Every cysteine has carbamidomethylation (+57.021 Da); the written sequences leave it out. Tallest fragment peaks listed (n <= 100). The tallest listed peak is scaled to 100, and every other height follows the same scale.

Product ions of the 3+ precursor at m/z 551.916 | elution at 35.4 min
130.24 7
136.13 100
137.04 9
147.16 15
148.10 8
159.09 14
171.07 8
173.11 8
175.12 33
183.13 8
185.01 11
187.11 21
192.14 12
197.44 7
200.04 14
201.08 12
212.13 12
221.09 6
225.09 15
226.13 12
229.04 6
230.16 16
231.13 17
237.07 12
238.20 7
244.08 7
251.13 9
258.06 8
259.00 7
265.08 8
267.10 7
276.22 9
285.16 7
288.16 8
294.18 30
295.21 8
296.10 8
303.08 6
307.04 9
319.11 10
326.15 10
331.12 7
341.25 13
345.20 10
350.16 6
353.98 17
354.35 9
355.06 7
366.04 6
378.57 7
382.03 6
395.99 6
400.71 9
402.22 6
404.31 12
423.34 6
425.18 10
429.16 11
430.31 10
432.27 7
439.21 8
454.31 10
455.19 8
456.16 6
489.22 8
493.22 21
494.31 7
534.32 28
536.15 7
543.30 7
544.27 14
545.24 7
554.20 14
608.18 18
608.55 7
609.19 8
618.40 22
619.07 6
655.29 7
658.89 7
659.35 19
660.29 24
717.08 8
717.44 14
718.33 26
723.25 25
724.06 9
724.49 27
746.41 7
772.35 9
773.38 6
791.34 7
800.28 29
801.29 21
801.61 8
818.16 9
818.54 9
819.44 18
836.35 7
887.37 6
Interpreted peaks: [(136.13, "imm(Y)"), (147.16, "y1"), (237.07, "a2"), (265.08, "b2"), (294.18, "y2"), (489.22, "b4"), (493.22, "y4"), (494.31, "y4 13C"), (608.18, "y5"), (618.40, "b5"), (717.44, "b6"), (723.25, "y6"), (724.06, "y6 13C"), (818.54, "b7"), (836.35, "y7")]
Interpretation: YTSHEVTIDDAQM(+15.99)K (prob. 99%)
Elemental formula: C69H108N18O27S | Intensity explained: 25% | Cleavages seen: 10 of 13 | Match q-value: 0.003 | Measured neutral mass: 1652.726 Da | Residues whose order the peaks leave open: Y1-T2, S3-H4, A11-Q12

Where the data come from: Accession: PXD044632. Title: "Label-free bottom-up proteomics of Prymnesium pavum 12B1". The sample was prepared from Prymnesium parvum. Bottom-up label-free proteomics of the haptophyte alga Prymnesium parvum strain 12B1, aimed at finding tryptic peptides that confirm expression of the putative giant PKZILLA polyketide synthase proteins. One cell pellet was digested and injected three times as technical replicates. Conditions of this sample: strain: 12B1; material: lyophilized cell pellet; extract: tryptic peptides (urea/SDS lysate). The enzyme used for digestion was trypsin. Spectra were recorded on Orbitrap Fusion using HCD fragmentation. Fragment masses are of low resolution, good to about 0.5 m/z.